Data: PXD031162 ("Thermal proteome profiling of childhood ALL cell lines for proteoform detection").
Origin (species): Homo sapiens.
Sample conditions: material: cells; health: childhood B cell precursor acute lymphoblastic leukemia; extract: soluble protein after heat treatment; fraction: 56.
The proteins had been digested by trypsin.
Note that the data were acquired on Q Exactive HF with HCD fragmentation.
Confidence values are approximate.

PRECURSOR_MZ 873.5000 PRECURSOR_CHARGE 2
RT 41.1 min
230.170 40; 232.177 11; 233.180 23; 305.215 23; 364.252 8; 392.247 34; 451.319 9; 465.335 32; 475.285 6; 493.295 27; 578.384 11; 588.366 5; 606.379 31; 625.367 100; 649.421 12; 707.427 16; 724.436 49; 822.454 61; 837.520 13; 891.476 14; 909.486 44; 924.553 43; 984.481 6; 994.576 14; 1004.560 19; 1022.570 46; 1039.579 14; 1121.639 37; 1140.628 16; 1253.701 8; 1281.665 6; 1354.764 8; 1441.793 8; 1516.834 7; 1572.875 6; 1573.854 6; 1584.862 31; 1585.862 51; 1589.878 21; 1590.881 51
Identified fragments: 451.319 y1 +K(tmtpro) | 625.367 y2 +C(pam) | 724.436 y3 +V | 837.520 y4 +L | 924.553 y5 +S | 1039.579 y6 +D | 1140.628 y7 +T | 1253.701 y8 +L | 1354.764 y9 +T | 392.247 b1 +(tmtpro)-S | 493.295 b2 +T | 606.379 b3 +L | 707.427 b4 +T | 822.454 b5 +D | 909.486 b6 +S | 1022.570 b7 +L | 1121.639 b8 +V | 475.285 b2-H2O | 588.366 b3-H2O | 891.476 b6-H2O | 1004.560 b7-H2O | 364.252 a1 | 578.384 a3 | 994.576 a7 | 305.215 whole tag
Interpretation: (tmtpro)-STLTDSLVC(pam)K(tmtpro) (very likely, 90%)
Formula: C63[13C]14H134N14[15N]4O24S | Calculated monoisotopic mass: 1744.9890 Da | Intensity explained: 68% | Bond coverage: 9 of 9 | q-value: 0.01 | Source protein: Elongation factor 2 (EEF2, P13639) | Residues whose order the peaks leave open: none